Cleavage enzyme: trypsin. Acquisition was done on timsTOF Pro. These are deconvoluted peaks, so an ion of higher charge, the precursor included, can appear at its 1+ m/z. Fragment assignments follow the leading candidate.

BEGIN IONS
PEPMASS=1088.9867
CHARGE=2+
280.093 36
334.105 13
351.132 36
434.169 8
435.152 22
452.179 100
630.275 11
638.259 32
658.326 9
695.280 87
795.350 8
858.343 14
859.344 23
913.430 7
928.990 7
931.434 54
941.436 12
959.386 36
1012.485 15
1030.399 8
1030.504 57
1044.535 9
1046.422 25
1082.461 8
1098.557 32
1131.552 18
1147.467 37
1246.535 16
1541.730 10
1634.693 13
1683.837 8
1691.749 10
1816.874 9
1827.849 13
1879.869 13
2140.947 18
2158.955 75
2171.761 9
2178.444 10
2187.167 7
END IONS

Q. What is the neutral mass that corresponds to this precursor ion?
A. That works out to 2175.959 Da: (m/z − 1.00728) × 2.

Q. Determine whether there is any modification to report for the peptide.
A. Yes. Modification list: carbamidomethylation on C6, carbamidomethylation on C7 and oxidation on M19.

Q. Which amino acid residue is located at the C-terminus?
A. M (methionine).

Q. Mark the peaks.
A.
mz,ion
280.09,y2
351.13,y3
452.18,y4
638.26,y5
695.28,y6
858.34,y7
959.39,y8
1046.42,y9
1147.47,y10
1246.54,y11
658.33,b6
931.43,b8
1030.50,b9
1131.55,b10
334.11,y3-NH3
434.17,y4-H2O
435.15,y4-NH3
913.43,b8-H2O
1012.49,b9-H2O
1879.87,b17-H2O
630.28,int(PC[+57.0215]C[+57.0215]IV)

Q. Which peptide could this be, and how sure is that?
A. LVTSPC[+57.0215]C[+57.0215]IVTSTYGWTANM[+15.9949] [near certain]